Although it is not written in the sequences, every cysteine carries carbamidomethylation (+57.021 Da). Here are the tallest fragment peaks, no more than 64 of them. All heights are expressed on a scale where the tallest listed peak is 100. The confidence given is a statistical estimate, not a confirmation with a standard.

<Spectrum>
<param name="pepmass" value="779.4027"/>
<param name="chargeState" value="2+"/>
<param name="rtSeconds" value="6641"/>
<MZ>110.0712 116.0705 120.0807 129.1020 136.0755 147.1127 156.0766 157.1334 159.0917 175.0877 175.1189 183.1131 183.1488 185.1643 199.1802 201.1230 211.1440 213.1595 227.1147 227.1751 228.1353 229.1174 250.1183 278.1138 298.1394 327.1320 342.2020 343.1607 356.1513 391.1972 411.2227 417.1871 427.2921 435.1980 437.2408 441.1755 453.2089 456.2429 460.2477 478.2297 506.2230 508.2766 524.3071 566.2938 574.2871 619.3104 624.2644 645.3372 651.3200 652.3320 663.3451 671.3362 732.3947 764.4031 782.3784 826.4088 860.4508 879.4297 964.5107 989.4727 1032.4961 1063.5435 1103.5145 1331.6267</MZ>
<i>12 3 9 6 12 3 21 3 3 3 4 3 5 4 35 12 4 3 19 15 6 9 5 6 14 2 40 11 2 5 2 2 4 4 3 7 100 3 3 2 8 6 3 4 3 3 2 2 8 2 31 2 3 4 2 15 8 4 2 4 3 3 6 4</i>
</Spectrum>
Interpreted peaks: {"y1": 156.0766, "y2": 227.1147, "y4": 453.2089, "y5": 566.2938, "y6": 663.3451, "y7": 826.4088, "y8": 989.4727, "y9": 1103.5145, "y11": 1331.6267, "b2": 227.1751, "b3": 342.2020, "b6": 732.3947, "y4-H2O": 435.1980, "y6-H2O": 645.3372, "a2": 199.1802, "PI-CO internal": 183.1488, "ID-CO internal": 201.1230, "PI internal": 211.1440, "IN internal": 228.1353, "ID internal": 229.1174, "NY-CO internal": 250.1183, "NY internal": 278.1138, "PEA internal": 298.1394, "YY internal": 327.1320, "DIN internal": 343.1607, "INY internal": 391.1972, "IPEA internal": 411.2227, "PIPE internal": 437.2408, "NYY internal": 441.1755, "IDIN internal": 456.2429, "DINY internal": 506.2230, "PIPEA internal": 508.2766, "Imm-H": 110.0712, "Imm-Y": 136.0755}
Peptide call: IIDINYYPIPEAH
Reliability: high, 99%
Modifications: none
Chemical formula: C74H108N16O21
Mass error: +2.2 ppm
Explained intensity: 80%
Cleavages seen: 10 of 12
Source protein: Ribonucleoside-diphosphate reductase large subunit (Rrm1, P07742)
Position in protein: 480-492
Protein's organism: Mus musculus
Peptide ends: one end was not made by the enzyme

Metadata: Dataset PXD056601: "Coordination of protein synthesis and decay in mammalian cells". The sample material stems from Mus musculus. The peptides result from digestion with trypsin. Peptides were fragmented with HCD and the spectra were recorded on Orbitrap Exploris 480.